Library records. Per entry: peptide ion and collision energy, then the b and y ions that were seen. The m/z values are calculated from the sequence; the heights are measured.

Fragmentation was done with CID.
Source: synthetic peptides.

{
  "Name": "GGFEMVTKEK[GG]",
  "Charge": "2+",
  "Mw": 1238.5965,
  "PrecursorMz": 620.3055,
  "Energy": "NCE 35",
  "ms2": [[261.156, 40, "y1+"], [262.119, 13, "b3+"], [359.708, 8, "y5++"], [390.198, 27, "y2+"], [391.161, 14, "b4+"], [425.229, 2, "y6++"], [425.710, 1, "b8++"], [489.750, 10, "y7++"], [490.231, 14, "b9++"], [518.293, 49, "y3+"], [522.202, 42, "b5+"], [563.284, 100, "y8++"], [591.795, 55, "y9++"], [718.409, 67, "y5+"], [722.318, 34, "b7+"], [849.450, 56, "y6+"], [850.413, 25, "b8+"], [978.492, 10, "y7+"], [979.455, 48, "b9+"]]
}

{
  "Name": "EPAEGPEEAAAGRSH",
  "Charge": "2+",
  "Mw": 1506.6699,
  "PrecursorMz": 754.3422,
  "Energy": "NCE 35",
  "ms2": [[227.103, 5, "b2+"], [243.109, 10, "y2+"], [298.140, 11, "b3+"], [399.210, 11, "y3+"], [427.182, 15, "b4+"], [456.231, 63, "y4+"], [464.218, 2, "y9++"], [484.204, 10, "b5+"], [512.744, 11, "y10++"], [527.268, 58, "y5+"], [541.255, 79, "y11++"], [581.257, 6, "b6+"], [598.306, 56, "y6+"], [605.776, 45, "y12++"], [633.291, 11, "b13++"], [641.295, 100, "y13++"], [669.343, 65, "y7+"], [676.807, 10, "b14++"], [689.821, 76, "y14++"], [710.299, 18, "b7+"], [798.385, 27, "y8+"], [839.342, 8, "b8+"], [910.379, 10, "b9+"], [927.428, 6, "y9+"], [981.416, 13, "b10+"], [1024.481, 31, "y10+"], [1052.453, 27, "b11+"], [1081.502, 66, "y11+"], [1109.475, 4, "b12+"], [1210.545, 6, "y12+"], [1265.576, 15, "b13+"], [1281.582, 5, "y13+"], [1352.608, 11, "b14+"]]
}

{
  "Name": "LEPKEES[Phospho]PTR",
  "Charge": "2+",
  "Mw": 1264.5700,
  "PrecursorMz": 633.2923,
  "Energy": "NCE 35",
  "ms2": [[243.134, 3, "b2+"], [373.219, 11, "y3+"], [463.703, 65, "y7++"], [512.229, 100, "y8++"], [540.218, 5, "y4+"], [576.750, 2, "y9++"], [597.324, 1, "b5+"], [726.367, 2, "b6+"], [798.303, 2, "y6+"], [926.398, 2, "y7+"], [1023.451, 8, "y8+"]]
}

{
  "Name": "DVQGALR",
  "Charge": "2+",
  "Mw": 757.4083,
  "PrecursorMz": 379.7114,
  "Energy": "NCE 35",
  "ms2": [[175.119, 6, "y1+"], [215.103, 49, "b2+"], [272.664, 60, "y5++"], [288.203, 7, "y2+"], [322.198, 3, "y6++"], [343.161, 37, "b3+"], [359.240, 4, "y3+"], [400.183, 3, "b4+"], [416.262, 81, "y4+"], [471.220, 5, "b5+"], [544.320, 100, "y5+"], [584.304, 3, "b6+"]]
}

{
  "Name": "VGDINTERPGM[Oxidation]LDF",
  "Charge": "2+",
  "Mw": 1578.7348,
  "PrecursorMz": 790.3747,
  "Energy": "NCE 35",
  "ms2": [[272.124, 11, "b3+"], [281.113, 2, "y2+"], [385.208, 7, "b4+"], [394.197, 2, "y3+"], [426.208, 1, "y7++"], [499.251, 6, "b5+"], [520.262, 1, "b10++"], [541.233, 2, "y4+"], [593.780, 12, "b11++"], [598.254, 3, "y5+"], [600.299, 7, "b6+"], [650.322, 21, "b12++"], [654.816, 5, "y11++"], [695.307, 90, "y6+"], [707.835, 84, "b13++"], [712.330, 27, "y12++"], [729.341, 11, "b7+"], [740.840, 8, "y13++"], [851.408, 48, "y7+"], [885.442, 100, "b8+"], [980.451, 24, "y8+"], [982.495, 3, "b9+"], [1039.517, 3, "b10+"], [1081.498, 28, "y9+"], [1186.552, 11, "b11+"], [1195.541, 38, "y10+"], [1299.636, 2, "b12+"], [1308.625, 2, "y11+"]]
}

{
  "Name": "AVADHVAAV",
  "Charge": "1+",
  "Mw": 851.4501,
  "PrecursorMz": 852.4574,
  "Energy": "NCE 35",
  "ms2": [[494.236, 25, "b5+"], [496.288, 5, "y5+"], [593.304, 83, "b6+"], [611.315, 3, "y6+"], [664.341, 60, "b7+"], [682.352, 6, "y7+"], [735.378, 100, "b8+"]]
}

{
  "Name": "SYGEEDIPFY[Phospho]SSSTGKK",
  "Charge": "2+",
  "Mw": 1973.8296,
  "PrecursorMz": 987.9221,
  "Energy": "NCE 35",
  "ms2": [[437.167, 1, "b4+"], [520.309, 1, "y5+"], [566.209, 2, "b5+"], [591.266, 3, "y10++"], [607.341, 2, "y6+"], [647.808, 1, "y11++"], [681.236, 7, "b6+"], [694.373, 5, "y7+"], [769.842, 1, "y13++"], [794.320, 11, "b7+"], [834.364, 1, "y14++"], [862.874, 11, "y15++"], [914.869, 2, "b16++"], [937.403, 4, "y8+"], [944.406, 1, "y16++"], [1038.442, 1, "b9+"], [1084.471, 3, "y9+"], [1181.524, 100, "y10+"], [1281.471, 2, "b10+"], [1294.608, 12, "y11+"], [1409.635, 5, "y12+"]]
}

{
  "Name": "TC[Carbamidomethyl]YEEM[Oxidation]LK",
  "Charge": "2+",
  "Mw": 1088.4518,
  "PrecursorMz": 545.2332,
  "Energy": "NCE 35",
  "ms2": [[260.197, 1, "y2+"], [262.086, 27, "b2+"], [407.232, 4, "y3+"], [425.149, 5, "b3+"], [494.709, 12, "y7++"], [536.275, 23, "y4+"], [665.317, 19, "y5+"], [683.234, 1, "b5+"], [828.381, 100, "y6+"], [830.270, 2, "b6+"], [943.354, 2, "b7+"]]
}

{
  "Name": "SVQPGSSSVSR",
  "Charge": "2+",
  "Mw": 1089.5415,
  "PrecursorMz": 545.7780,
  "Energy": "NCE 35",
  "ms2": [[187.108, 9, "b2+"], [262.151, 3, "y2+"], [315.166, 29, "b3+"], [361.219, 1, "y3+"], [388.698, 3, "y8++"], [448.251, 3, "y4+"], [452.728, 54, "y9++"], [535.283, 4, "y5+"], [556.273, 1, "b6+"], [622.315, 1, "y6+"], [679.337, 2, "y7+"], [776.390, 100, "y8+"], [904.448, 6, "y9+"]]
}

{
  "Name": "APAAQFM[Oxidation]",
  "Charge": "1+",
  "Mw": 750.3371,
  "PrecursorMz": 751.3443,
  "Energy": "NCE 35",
  "ms2": [[240.134, 6, "b3+"], [311.171, 7, "b4+"], [313.122, 29, "y2+"], [439.230, 71, "b5+"], [441.180, 15, "y3+"], [512.217, 28, "y4+"], [583.254, 10, "y5+"], [586.298, 100, "b6+"], [680.307, 15, "y6+"]]
}

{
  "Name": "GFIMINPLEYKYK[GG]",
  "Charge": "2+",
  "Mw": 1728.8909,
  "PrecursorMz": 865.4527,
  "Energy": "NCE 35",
  "ms2": [[261.156, 5, "y1+"], [318.181, 15, "b3+"], [424.219, 15, "y2+"], [449.222, 21, "b4+"], [527.782, 5, "y7++"], [552.314, 19, "y3+"], [562.306, 16, "b5+"], [584.803, 3, "y8++"], [641.346, 1, "y9++"], [676.349, 9, "b6+"], [706.866, 13, "y10++"], [715.377, 42, "y4+"], [763.408, 9, "y11++"], [773.401, 3, "b7+"], [836.942, 5, "y12++"], [844.420, 15, "y5+"], [886.486, 4, "b8+"], [957.504, 5, "y6+"], [1015.528, 16, "b9+"], [1054.557, 100, "y7+"], [1168.600, 79, "y8+"], [1178.591, 12, "b10+"], [1281.684, 21, "y9+"], [1306.686, 5, "b11+"], [1412.724, 6, "y10+"], [1469.750, 16, "b12+"]]
}

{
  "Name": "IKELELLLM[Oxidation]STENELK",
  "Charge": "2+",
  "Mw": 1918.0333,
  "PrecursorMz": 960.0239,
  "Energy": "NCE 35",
  "ms2": [[371.229, 12, "b3+"], [389.239, 5, "y3+"], [484.313, 10, "b4+"], [503.282, 18, "y4+"], [597.308, 6, "y10++"], [613.356, 22, "b5+"], [632.325, 17, "y5+"], [644.365, 2, "b11++"], [708.886, 10, "b12++"], [726.440, 45, "b6+"], [733.373, 24, "y6+"], [765.908, 2, "b13++"], [774.913, 4, "y13++"], [820.405, 78, "y7+"], [830.429, 16, "b14++"], [839.524, 87, "b7+"], [886.971, 12, "b15++"], [903.482, 57, "y15++"], [952.608, 45, "b8+"], [967.440, 23, "y8+"], [1080.524, 100, "y9+"], [1099.643, 45, "b9+"], [1186.675, 13, "b10+"], [1193.608, 54, "y10+"], [1287.723, 9, "b11+"], [1306.692, 46, "y11+"], [1416.766, 16, "b12+"], [1435.735, 18, "y12+"], [1530.808, 7, "b13+"], [1548.819, 13, "y13+"], [1659.851, 16, "b14+"], [1677.862, 16, "y14+"], [1772.935, 7, "b15+"]]
}